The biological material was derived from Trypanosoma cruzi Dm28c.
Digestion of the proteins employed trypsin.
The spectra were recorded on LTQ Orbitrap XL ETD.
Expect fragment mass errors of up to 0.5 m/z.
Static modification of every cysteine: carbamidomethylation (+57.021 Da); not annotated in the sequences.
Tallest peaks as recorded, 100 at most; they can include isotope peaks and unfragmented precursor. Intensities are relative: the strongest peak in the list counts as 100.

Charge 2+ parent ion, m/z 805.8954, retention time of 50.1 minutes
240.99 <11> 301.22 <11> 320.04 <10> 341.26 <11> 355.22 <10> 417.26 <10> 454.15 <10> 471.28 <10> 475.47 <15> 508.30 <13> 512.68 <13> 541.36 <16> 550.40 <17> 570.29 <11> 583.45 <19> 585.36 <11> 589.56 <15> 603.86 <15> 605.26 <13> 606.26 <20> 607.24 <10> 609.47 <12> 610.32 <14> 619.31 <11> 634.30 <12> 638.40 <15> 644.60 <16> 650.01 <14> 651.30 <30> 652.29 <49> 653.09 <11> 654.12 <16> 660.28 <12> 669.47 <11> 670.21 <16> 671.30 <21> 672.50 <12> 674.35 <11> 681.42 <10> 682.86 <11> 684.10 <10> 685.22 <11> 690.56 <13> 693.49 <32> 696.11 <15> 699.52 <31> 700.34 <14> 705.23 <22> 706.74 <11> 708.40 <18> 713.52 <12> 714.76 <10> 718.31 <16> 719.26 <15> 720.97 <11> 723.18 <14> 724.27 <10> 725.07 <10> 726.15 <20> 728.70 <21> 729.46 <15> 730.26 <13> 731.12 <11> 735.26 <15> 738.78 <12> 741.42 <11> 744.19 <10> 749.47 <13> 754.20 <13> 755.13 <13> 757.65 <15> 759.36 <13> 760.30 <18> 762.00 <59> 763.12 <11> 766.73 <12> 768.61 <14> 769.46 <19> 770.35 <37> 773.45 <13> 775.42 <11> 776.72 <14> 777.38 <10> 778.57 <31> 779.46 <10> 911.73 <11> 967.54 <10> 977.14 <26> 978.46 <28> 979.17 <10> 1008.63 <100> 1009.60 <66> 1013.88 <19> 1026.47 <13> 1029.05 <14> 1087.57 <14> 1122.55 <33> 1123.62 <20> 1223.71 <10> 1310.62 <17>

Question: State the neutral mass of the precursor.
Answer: The value is 1609.776 Da, the product of (m/z − 1.00728) and 2.

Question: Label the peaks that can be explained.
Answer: 475.47 y5, 606.26 y6 +M, 693.49 y7 +S, 1008.63 y10 +PFA, 1122.55 y11 +N, 1223.71 y12 +T, 1310.62 y13 +S, 699.52 y14^2 +S, 770.35 y16^2 +AA, 301.22 b4, 471.28 b6-H2O, 585.36 b7-H2O, 607.24 y6+i, 1009.60 y10+i, 1123.62 y11+i

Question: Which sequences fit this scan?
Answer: AAASSTNPFASMGALSK [99%]

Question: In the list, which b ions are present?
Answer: b4.

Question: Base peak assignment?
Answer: Assignment for m/z 1008.63: y10, i.e. the last 10 residues (PFASMGALSK), charge 1+.

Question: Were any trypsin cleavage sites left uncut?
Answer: No site was missed.

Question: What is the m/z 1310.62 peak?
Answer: m/z 1310.62: y13, the last 13 residues (STNPFASMGALSK), charge 1+.